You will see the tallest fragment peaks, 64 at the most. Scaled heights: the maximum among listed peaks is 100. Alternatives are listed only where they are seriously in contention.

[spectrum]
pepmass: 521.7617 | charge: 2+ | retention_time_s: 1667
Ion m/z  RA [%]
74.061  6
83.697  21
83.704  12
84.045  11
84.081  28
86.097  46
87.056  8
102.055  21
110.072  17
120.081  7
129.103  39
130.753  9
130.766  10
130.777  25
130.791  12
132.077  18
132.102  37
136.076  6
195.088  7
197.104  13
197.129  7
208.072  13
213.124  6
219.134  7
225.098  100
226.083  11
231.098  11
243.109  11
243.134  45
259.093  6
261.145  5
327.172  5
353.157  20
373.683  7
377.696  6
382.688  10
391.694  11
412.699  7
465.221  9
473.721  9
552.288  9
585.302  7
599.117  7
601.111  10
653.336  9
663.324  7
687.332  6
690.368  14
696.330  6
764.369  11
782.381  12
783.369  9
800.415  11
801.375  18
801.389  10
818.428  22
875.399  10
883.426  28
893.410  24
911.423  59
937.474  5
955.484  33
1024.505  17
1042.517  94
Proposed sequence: SHQKATEEL [99%]
Modifications: none
Elemental formula: C43H71N13O17
Precursor error: -0.2 ppm
Matched intensity: 66%
Bonds covered: 7 of 8
Protein match: Interferon-induced GTP-binding protein Mx2 (MX2, P20592)
Protein's organism: Homo sapiens
Stretches of unproven order: K4-A5
Annotation: y1 = 132.10 | y2 = 261.15 | y6 = 690.37 | y7 = 818.43 | y8 = 955.48 | b2 = 225.10 | b3 = 353.16 | b5 = 552.29 | b6 = 653.34 | b6++ = 327.17 | b7 = 782.38 | b7++ = 391.69 | b8 = 911.42 | y2-H2O = 243.13 | y7-H2O = 800.42 | y8-H2O = 937.47 | b7-H2O = 764.37 | b7-H2O++ = 382.69 | b8-H2O = 893.41 | a2 = 197.10 | a8 = 883.43 | precursor = 1042.52 | internal TE = 231.10 | internal EE = 259.09 | imm T = 74.06 | imm E-H2O = 84.05 | imm K-NH3 = 84.08 | imm L/I = 86.10 | imm E = 102.06 | imm H = 110.07

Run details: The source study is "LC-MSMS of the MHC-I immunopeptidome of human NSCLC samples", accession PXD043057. Source organism: Homo sapiens. Sample conditions: material: lung tumor tissue; clinical group: non-small cell lung carcinoma; extract: MHC class I immunoprecipitation (W6/32), eluted peptides. Peptides analyzed as is, no protease digest. Instrument: orbitrap.